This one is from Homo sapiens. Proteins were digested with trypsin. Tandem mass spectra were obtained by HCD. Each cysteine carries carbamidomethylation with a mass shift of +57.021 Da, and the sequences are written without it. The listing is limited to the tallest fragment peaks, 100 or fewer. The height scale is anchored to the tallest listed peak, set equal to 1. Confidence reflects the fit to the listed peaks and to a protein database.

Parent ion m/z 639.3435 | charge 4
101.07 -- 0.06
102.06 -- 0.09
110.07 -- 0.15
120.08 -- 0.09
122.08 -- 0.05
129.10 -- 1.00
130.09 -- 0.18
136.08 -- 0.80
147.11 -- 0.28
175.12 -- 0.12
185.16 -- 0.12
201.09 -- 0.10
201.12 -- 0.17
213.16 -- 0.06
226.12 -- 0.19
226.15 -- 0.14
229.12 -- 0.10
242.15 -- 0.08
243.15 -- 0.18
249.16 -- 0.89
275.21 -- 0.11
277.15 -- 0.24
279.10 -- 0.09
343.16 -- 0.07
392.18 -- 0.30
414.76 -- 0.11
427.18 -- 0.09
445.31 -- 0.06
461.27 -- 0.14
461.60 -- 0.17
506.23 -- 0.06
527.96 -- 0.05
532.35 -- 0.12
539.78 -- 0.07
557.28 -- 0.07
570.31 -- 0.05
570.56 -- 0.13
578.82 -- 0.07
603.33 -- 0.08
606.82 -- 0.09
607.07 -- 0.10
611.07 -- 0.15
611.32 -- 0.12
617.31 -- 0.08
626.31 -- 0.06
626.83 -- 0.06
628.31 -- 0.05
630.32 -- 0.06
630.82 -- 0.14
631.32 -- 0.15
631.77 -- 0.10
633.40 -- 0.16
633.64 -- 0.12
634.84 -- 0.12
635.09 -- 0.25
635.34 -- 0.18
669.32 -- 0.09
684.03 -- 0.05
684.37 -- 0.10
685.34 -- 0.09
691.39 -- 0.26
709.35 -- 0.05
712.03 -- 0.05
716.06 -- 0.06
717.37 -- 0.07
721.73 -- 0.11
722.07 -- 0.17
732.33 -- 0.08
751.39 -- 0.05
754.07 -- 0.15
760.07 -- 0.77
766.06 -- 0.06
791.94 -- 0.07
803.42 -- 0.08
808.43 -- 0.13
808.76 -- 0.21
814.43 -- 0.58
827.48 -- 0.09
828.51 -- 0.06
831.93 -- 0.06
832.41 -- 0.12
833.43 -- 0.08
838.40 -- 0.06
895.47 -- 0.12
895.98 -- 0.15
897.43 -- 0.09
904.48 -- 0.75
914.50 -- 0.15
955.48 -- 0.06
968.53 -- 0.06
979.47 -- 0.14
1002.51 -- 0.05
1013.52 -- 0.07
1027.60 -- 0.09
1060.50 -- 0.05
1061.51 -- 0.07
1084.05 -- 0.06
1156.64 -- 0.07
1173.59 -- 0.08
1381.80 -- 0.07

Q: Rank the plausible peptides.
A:
  IYDLNKPEAEPKEISGHTSGIKK (99%)

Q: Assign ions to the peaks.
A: imm E at 102.06; imm H at 110.07; y1-H2O at 129.10; y1-NH3 at 130.09; imm Y at 136.08; y1 at 147.11; int(EA) at 201.09; int(IS) at 201.12; int(KP) at 226.15; int(DL) at 229.12; int(NK) at 243.15; a2 at 249.16; y2 at 275.21; b2 at 277.15; int(YD) at 279.10; int(DLN) at 343.16; b3 at 392.18; int(PEAE) at 427.18; y4 at 445.31; y13+++ at 461.27; y13+++ 13C at 461.60; y15+++ at 527.96; y5 at 532.35; y11-NH3++ at 570.31; y11++ at 578.82; y17+++ at 603.33; y22++++ at 611.07; y22++++ 13C at 611.32; y6 at 633.40; parent-H2O++++ at 634.84; parent-NH3++++ at 635.09; parent-NH3++++ 13C at 635.34; y19+++ at 684.03; y19+++ 13C at 684.37; y13++ at 691.39; y20+++ at 721.73; y20+++ 13C at 722.07; y21+++ at 760.07; b22+++ at 803.42; y22+++ at 814.43; y8 at 827.48; y17-H2O++ at 895.47; y17-NH3++ at 895.98; y17++ at 904.48; y9 at 914.50; b8-H2O at 955.48; y18++ at 968.53; y10 at 1027.60; b20++ at 1084.05; y11 at 1156.64; b10 at 1173.59; y13 at 1381.80